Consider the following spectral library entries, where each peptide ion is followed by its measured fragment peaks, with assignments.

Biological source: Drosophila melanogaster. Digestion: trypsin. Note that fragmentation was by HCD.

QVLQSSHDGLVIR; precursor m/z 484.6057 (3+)
(101.072, 26%) <a1>
(110.072, 66%) <imm. H>
(120.081, 10%)
(129.103, 13%)
(131.118, 16%)
(136.076, 21%)
(138.092, 7%)
(145.098, 59%)
(155.119, 7%)
(158.093, 8%) <y1-NH3>
(173.093, 24%)
(175.120, 52%) <y1>
(182.130, 52%)
(183.114, 77%)
(200.140, 49%) <a2>
(202.108, 9%)
(209.389, 46%)
(210.125, 26%) <b2-H2O>
(211.109, 8%) <b2-NH3>
(225.099, 9%) <internal SH>
(225.124, 9%)
(228.135, 12%) <b2>
(242.151, 24%) <internal LQ>
(253.094, 10%) <internal HD>
(271.178, 9%) <y2-NH3>
(284.187, 8%)
(288.204, 26%) <y2>
(299.100, 13%)
(303.399, 13%)
(322.189, 38%)
(367.702, 10%)
(384.737, 11%)
(387.273, 25%) <y3>
(405.237, 41%) <y7²⁺>
(411.248, 8%)
(439.213, 15%) <b8-H2O²⁺>
(448.753, 15%) <y8²⁺>
(451.267, 10%) <b4-H2O>
(478.602, 30%) <prec-H2O³⁺>
(482.310, 10%)
(492.269, 35%) <y9²⁺>
(500.358, 11%) <y4>
(538.295, 8%) <b5-H2O>
(538.782, 13%)
(547.294, 32%) <y10-H2O²⁺>
(547.787, 73%) <y10-NH3²⁺>
(556.299, 9%)
(557.379, 95%) <y5>
(558.318, 14%)
(566.258, 10%)
(567.262, 17%)
(595.324, 17%)
(607.324, 15%)
(612.841, 33%) <y11²⁺>
(625.332, 13%) <b6-H2O>
(632.326, 11%)
(672.407, 100%) <y6>
(680.350, 15%)
(777.366, 12%)
(793.389, 10%)
(794.391, 46%)
(809.468, 25%) <y7>
(896.499, 19%) <y8>
(983.531, 40%) <y9>
How sure: 99%

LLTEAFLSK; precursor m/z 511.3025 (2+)
(101.072, 6%)
(102.056, 9%) <imm. E>
(104.054, 15%)
(110.072, 8%)
(120.082, 43%) <imm. F>
(129.103, 37%) <y1-H2O>
(130.087, 15%) <y1-NH3>
(136.076, 20%)
(143.119, 32%)
(147.113, 23%) <y1>
(148.076, 9%)
(167.082, 6%)
(169.134, 6%)
(171.114, 13%)
(173.093, 7%)
(175.120, 25%)
(185.092, 7%)
(187.145, 23%)
(189.088, 7%)
(193.098, 33%)
(197.129, 10%)
(199.181, 98%) <a2>
(201.088, 8%)
(203.103, 9%)
(210.782, 46%)
(210.795, 10%)
(210.803, 16%)
(210.812, 11%)
(210.821, 6%)
(213.088, 6%)
(215.140, 11%)
(217.083, 11%)
(219.114, 11%)
(227.176, 28%) <b2>
(231.099, 7%)
(233.129, 14%)
(234.146, 22%) <y2>
(248.103, 13%)
(288.205, 27%)
(294.182, 6%)
(302.136, 15%) <internal TEA>
(303.393, 14%)
(335.137, 7%)
(347.231, 16%) <y3>
(389.215, 7%) <y7-H2O²⁺>
(421.210, 8%)
(449.204, 11%) <internal TEAF>
(494.301, 12%) <y4>
(502.302, 18%) <prec-H2O²⁺>
(544.279, 5%)
(562.290, 6%)
(565.337, 26%) <y5>
(573.339, 15%)
(649.371, 20%)
(686.422, 12%)
(694.381, 19%) <y6>
(750.420, 13%)
(779.409, 8%)
(795.429, 100%) <y7>
(800.465, 10%)
(805.414, 8%)
(806.472, 6%)
(851.467, 25%)
(908.513, 16%) <y8>
How sure: 99%